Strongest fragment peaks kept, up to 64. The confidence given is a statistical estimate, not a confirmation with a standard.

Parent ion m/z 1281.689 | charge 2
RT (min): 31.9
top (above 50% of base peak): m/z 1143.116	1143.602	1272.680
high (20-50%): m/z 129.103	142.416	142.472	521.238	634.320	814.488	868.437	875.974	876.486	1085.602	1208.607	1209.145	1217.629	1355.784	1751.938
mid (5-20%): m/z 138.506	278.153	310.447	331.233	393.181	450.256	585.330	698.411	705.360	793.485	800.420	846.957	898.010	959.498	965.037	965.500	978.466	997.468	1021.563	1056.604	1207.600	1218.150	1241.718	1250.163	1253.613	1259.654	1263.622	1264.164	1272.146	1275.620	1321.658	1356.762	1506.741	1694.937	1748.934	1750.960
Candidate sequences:
1. IRISKTDLEGKNPLEYALQDMK: 0.99
Monoisotopic mass: 2561.3523 Da; Share of listed intensity explained: 53%; Bonds covered: 12 of 21; Source protein: Small ribosomal subunit protein uS13 (rps13, Q6LXN1); Position in protein: 10-31; Taxon: Methanococcus maripaludis; Stretches of unproven order: I1-D7, L8-E9, G10-K11, P13-L14
Fragment matches: y2 = 278.153 | y3 = 393.181 | y4 = 521.238 | y5 = 634.320 | y6 = 705.360 | y7 = 868.437 | y8 = 997.468 | y10 = 1207.600 | y11 = 1321.658 | y13 = 1506.741 | b7 = 814.488 | b9 = 1056.604 | b11 = 1241.718 | b12 = 1355.784 | b15 = 1694.937 | b17^2+ = 965.037 | b18^2+ = 1021.563 | b19^2+ = 1085.602 | b20^2+ = 1143.116 | b21^2+ = 1208.607 | y1-H2O = 129.103 | p-H2O^2+ = 1272.680

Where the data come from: Organisms in this study: Nitratidesulfovibrio vulgaris str. Hildenborough and Methanococcus maripaludis S2. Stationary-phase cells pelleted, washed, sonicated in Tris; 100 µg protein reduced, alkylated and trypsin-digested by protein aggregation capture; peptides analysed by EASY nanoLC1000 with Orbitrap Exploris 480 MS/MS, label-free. The peptides result from digestion with trypsin. Peptides were fragmented with HCD and the spectra were recorded on Orbitrap Exploris 480.